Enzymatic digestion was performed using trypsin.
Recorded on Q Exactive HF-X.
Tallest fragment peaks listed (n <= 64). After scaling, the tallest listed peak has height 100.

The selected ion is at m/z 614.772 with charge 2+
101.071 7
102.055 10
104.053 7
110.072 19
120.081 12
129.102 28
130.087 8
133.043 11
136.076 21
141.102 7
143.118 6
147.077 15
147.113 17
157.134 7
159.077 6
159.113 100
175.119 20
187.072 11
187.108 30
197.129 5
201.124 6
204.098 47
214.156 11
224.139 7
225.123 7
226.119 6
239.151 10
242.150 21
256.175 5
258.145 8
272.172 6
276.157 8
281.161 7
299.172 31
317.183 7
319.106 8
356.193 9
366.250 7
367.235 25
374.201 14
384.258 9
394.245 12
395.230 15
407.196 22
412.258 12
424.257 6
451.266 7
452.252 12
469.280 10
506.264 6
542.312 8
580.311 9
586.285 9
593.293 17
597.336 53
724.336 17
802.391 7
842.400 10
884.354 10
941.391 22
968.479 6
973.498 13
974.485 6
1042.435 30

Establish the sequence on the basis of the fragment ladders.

The neutral mass calculated from the precursor m/z 614.772 and charge 2+ is 1227.529 Da.

y ladder, read from the C-terminal end, beginning with water plus a proton (19.018):
y1 147.113: +128.095 = K
y2 276.157: +129.044 = E
y3 407.196: +131.039 = M
y4 506.264: +99.068 = V
y5 593.293: +87.029 = S
y6 724.336: +131.043 = M
y8 941.391: +217.055 = a mass that would fit C(+57.02) + G
y9 1042.435: +101.044 = T
Beyond the last y ion, up to the whole peptide (MH+): 186.10 = a mass that would fit S + V

Reading, N- to C-terminus: <gap 186.10>T<gap 217.055>MSVMEK (unresolved stretches are given as masses).

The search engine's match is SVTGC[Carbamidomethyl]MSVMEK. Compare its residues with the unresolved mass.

Gap 186.10 -> SV (186.100)
Gap 217.055 -> GC[Carbamidomethyl] (217.052)
Whole peptide: calculated 1227.530 Da, measured 1227.529.

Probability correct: 99%
Peak identities:
147.113 y1
276.157 y2
407.196 y3
506.264 y4
593.293 y5
724.336 y6
941.391 y8
1042.435 y9
187.108 b2
129.102 y1-H2O
130.087 y1-NH3
258.145 y2-H2O
159.113 a2
319.106 int TGC[Carbamidomethyl]
102.055 imm E
104.053 imm M
133.043 imm C(cam)